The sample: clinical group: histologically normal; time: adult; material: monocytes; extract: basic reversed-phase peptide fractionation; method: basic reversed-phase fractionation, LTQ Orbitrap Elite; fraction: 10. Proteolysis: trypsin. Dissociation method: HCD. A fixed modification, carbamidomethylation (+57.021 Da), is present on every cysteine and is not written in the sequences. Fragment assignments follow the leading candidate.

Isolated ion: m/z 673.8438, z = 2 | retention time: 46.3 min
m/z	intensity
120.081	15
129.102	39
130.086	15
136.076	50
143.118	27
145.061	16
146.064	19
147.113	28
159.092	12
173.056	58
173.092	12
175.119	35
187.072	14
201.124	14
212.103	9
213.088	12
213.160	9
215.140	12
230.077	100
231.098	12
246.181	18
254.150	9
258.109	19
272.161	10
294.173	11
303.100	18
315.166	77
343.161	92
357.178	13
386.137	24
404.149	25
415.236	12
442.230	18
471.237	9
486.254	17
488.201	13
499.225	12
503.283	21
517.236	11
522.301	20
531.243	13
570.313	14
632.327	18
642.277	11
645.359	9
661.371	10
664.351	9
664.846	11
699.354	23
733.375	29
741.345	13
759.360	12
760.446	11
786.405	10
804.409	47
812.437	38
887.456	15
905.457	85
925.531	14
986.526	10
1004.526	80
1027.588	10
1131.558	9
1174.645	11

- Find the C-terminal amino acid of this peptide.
  Lysine, symbol K.

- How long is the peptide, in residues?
  Length: 12 residues.

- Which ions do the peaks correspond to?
  230.077  b2
343.161  b3
905.457  y8
1004.526  y9
315.166  a3
173.056  b1
804.409  y7
129.102  y1-H2O
733.375  y6
147.113  y1
503.283  y4
258.109  internal-EQ
632.327  y5
246.181  y2
442.230  b4
486.254  y4-NH3
145.061  a1
130.086  y1-NH3
201.124  internal-VT
488.201  internal-TEQE
357.178  internal-QEV
231.098  internal-TE
213.088  internal-TE-H2O
173.092  internal-TA
786.405  y7-H2O
272.161  internal-VTA
254.150  internal-VTA-H2O
213.160  internal-IV

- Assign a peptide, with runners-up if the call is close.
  {"[Carbamyl]-EGIVTATEQEVK": "99%"}

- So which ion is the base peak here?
  Peak at m/z 230.077, assigned b2: the first 2 residues (EG), charge 1+.

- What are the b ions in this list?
  b1, b2, b3 and b4.

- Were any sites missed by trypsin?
  Zero.